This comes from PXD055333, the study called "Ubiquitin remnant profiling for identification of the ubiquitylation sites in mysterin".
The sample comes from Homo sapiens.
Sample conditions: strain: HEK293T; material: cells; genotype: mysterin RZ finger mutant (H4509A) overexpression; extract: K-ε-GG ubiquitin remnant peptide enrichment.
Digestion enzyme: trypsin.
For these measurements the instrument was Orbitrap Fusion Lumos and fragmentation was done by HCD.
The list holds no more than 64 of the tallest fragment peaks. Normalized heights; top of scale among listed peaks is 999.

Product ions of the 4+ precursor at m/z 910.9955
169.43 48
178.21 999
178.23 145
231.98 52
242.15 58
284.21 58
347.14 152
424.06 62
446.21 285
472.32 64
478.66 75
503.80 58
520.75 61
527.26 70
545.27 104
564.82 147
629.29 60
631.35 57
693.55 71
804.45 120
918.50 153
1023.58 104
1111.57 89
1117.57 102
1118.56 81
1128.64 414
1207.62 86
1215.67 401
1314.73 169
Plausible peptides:
1) SMQVVPLDK(+114.04)QITIIDSPSFIVSPLNSSSALALR (high)
Chemical formula: C161H270N42O51S
Monoisotopic mass: 3639.9546 Da
Precursor mass error: -0.5 ppm
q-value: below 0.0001
Source protein: Guanine nucleotide-binding protein-like 3 (GNL3, Q9BVP2)
Residues: 291-323
Protein's organism: Homo sapiens
Neutral mass: 3639.953 Da
Residues the ladder does not order: S1-Q3, P6-I20, P23-L24, S26-A29, L30-R33
Peak annotations:
int. QI	242.15
b3	347.14
b4	446.21
y4	472.32
b5-H2O	527.26
b5	545.27
y11²⁺	564.82
y8	804.45
y9	918.50
y11	1128.64
y12	1215.67
y13	1314.73